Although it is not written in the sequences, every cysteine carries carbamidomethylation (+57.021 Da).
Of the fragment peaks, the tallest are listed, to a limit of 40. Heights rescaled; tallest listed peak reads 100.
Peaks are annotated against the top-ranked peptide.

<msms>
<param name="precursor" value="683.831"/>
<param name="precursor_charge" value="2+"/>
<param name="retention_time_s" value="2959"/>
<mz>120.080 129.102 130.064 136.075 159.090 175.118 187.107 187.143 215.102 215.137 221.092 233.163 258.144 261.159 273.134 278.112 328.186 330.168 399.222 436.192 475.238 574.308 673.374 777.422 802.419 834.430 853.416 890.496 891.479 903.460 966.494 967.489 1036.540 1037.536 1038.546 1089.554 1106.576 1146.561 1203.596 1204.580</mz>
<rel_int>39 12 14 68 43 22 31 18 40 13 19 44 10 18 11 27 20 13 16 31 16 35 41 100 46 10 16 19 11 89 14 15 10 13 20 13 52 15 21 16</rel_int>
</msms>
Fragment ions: 175.118 = y1 +R, 475.238 = y3 +NW, 574.308 = y4 +V, 673.374 = y5 +V, 802.419 = y6 +E, 903.460 = y7 +T, 1089.554 = y8 +W, 1146.561 = y9 +G, 1203.596 = y10 +G, 221.092 = b2 +YG, 278.112 = b3 +G, 328.186 = internal EVV, 136.075 = immonium Y, 159.090 = immonium W
Interpretation: YGGWTEVVNWR (confident, 99%)
Mods: none | Explained intensity: 44% | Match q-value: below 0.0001 | Species: Caenorhabditis elegans | Neutral mass: 1365.647 Da

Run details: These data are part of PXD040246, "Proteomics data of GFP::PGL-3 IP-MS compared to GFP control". Sample from Caenorhabditis elegans. Sample details: material: embryos; treatment: heat stress (26 °C); extract: GFP-Trap immunoprecipitation. Proteins were subjected to digestion with trypsin. Mass spectrometer Orbitrap Exploris 480, fragmentation HCD.